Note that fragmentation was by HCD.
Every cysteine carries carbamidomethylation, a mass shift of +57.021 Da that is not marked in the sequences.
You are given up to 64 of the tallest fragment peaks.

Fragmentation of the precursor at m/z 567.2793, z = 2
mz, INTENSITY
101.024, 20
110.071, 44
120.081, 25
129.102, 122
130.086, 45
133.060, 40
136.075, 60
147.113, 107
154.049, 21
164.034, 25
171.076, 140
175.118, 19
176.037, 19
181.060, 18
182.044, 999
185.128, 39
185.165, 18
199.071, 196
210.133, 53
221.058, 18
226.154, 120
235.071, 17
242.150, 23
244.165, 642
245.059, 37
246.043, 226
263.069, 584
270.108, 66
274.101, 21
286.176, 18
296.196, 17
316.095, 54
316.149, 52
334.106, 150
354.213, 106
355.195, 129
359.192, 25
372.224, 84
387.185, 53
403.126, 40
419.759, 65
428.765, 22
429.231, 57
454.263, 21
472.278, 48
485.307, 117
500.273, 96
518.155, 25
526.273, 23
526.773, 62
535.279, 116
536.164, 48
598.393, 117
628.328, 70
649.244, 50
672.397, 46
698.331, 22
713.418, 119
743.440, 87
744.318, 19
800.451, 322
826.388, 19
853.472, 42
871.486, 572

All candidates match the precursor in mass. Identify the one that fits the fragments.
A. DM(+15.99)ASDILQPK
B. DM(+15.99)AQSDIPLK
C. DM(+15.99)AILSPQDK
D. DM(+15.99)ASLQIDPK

Option A: DM(+15.99)ASDILQPK.

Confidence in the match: very high
Annotated peaks:
- 129.102: y1-18
- 130.086: y1-17
- 147.113: y1
- 199.071: b2-64
- 226.154: y2-18
- 242.150: internal LQ
- 244.165: y2
- 245.059: b2-18
- 263.069: b2
- 270.108: b3-64
- 274.101: internal ASD
- 316.095: b3-18
- 316.149: internal SDI
- 334.106: b3
- 354.213: y3-18
- 355.195: y3-17
- 372.224: y3
- 387.185: internal ASDI
- 403.126: b4-18
- 429.231: internal SDIL
- 485.307: y4
- 518.155: b5-18
- 535.279: p-64^2+
- 536.164: b5
- 598.393: y5
- 649.244: b6
- 698.331: b7-64
- 713.418: y6
- 744.318: b7-18
- 800.451: y7
- 826.388: b8-64
- 853.472: y8-18
- 871.486: y8